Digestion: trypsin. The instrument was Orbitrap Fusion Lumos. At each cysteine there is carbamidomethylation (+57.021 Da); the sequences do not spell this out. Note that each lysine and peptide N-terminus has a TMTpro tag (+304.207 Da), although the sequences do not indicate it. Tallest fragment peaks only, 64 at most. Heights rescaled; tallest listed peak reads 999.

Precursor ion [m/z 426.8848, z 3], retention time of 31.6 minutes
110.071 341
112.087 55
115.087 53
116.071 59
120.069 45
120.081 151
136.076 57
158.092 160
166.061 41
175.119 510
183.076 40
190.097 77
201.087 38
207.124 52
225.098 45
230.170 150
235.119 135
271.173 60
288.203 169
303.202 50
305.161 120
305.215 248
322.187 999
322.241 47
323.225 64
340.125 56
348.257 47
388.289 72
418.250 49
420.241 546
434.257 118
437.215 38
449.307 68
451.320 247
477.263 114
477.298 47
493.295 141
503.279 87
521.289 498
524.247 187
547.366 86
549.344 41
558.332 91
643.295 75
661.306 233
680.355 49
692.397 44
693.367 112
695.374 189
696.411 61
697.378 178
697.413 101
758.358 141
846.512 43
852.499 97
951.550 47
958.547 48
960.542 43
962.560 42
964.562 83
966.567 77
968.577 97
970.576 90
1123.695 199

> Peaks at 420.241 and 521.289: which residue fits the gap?
The peaks are 101.048 apart, matching threonine (T) with residue mass 101.048.

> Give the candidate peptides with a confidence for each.
* DTPHSDFR | 99%

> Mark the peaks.
110.07 immonium H, 112.09 immonium R-17, 120.08 immonium F, 158.09 y1-17, 175.12 y1, 207.12 internal PH-28, 225.10 internal HS, 235.12 internal PH, 305.16 y2-17, 305.22 whole tag, 322.19 y2, 340.13 internal HSD, 420.24 b1, 437.22 y3, 493.30 a2, 503.28 b2-18, 521.29 b2, 524.25 y4, 643.30 y5-18, 661.31 y5, 758.36 y6